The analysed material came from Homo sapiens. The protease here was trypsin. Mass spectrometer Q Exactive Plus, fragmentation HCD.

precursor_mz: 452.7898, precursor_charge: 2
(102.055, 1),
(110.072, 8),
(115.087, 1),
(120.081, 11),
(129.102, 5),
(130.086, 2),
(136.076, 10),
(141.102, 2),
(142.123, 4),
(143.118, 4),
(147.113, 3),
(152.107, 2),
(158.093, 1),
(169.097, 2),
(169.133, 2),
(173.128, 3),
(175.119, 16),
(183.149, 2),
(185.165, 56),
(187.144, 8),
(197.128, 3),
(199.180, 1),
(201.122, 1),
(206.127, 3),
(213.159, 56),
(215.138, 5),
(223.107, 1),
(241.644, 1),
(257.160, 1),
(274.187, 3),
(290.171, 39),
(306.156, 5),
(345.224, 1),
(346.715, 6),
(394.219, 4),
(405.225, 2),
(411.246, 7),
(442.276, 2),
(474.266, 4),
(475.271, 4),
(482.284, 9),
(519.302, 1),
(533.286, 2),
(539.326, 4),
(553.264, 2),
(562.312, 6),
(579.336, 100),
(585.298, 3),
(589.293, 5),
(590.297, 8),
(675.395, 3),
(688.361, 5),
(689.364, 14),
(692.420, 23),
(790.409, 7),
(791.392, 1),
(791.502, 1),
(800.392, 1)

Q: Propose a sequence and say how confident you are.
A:
1. LVIPAHVR, probability 99%

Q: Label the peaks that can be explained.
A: Imm-H at 110.072, internal-PA-CO at 141.102, y1-NH3 at 158.093, internal-PA at 169.097, y1 at 175.119, a2 at 185.165, b2 at 213.159, y4^2 at 241.644, y2-NH3 at 257.160, y2 at 274.187, y5^2 at 290.171, internal-PAH at 306.156, y6^2 at 346.715, y3-NH3 at 394.219, internal-PAHV at 405.225, y3 at 411.246, y4 at 482.284, y5-NH3 at 562.312, y5 at 579.336, y6-NH3 at 675.395, y6 at 692.420

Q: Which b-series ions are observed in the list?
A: b2.

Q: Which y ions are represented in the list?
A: y1, y2, y3, y4, y5 and y6.

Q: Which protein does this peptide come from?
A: Left-right determination factor 2 (LEFTY2, O00292), residues 51 to 58.

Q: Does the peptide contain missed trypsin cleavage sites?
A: Missed sites: 0.